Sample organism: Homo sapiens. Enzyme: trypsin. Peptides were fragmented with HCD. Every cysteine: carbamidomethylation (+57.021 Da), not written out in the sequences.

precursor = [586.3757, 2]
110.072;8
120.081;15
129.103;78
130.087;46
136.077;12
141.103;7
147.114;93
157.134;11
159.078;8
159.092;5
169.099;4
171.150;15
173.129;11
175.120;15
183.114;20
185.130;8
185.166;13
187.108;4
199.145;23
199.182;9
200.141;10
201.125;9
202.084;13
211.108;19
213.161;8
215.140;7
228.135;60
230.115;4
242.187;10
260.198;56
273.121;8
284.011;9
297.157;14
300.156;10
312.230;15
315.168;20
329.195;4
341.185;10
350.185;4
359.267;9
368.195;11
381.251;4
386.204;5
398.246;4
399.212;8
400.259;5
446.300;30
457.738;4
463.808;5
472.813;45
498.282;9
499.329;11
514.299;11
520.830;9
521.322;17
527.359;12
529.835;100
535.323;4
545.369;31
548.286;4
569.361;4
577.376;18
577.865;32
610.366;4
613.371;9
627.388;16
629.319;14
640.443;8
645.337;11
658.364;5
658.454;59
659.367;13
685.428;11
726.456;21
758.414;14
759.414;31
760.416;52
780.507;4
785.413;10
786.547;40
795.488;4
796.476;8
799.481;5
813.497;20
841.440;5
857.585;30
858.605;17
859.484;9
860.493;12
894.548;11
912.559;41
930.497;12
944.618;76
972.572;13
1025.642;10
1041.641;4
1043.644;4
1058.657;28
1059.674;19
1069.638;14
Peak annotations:
529.84,y10^2
147.11,y1
129.10,y1-H2O
944.62,y9
228.14,b2
658.45,y6
260.20,y2
130.09,y1-NH3
472.81,y9^2
912.56,b9
786.55,y7
577.87,precursor-NH3^2
545.37,y5
446.30,y4
857.59,y8
1058.66,y10
726.46,b7
315.17,b3
813.50,b8
211.11,b2-NH3
577.38,precursor-H2O^2
521.32,y10-NH3^2
627.39,b6
297.16,b3-H2O
202.08,internal NS
185.17,internal LV-CO
527.36,y5-H2O
368.20,b4-H2O
894.55,b9-H2O
514.30,b5
200.14,a2
242.19,y2-H2O
1025.64,b10
359.27,y3
520.83,y10-H2O^2
273.12,internal NSA
640.44,y6-H2O
159.08,internal SA
213.16,internal LV
400.26,internal SAKL
386.20,b4
463.81,y9-H2O^2
169.10,internal VS-H2O
1041.64,y10-NH3
187.11,internal VS
610.37,b6-NH3
398.25,b8-H2O^2
Ranked matches:
* INSAKLVSVLK 99%
Modifications: none | Molecular formula: C53H98N14O15 | Mass error: +2.8 ppm | Bond coverage: 10 of 10 | Protein: Cyclin-D1-binding protein 1 (CCNDBP1, O95273) | Protein positions: 306-316 | Neutral mass: 1170.737 Da | Order not fixed by the main ion series: none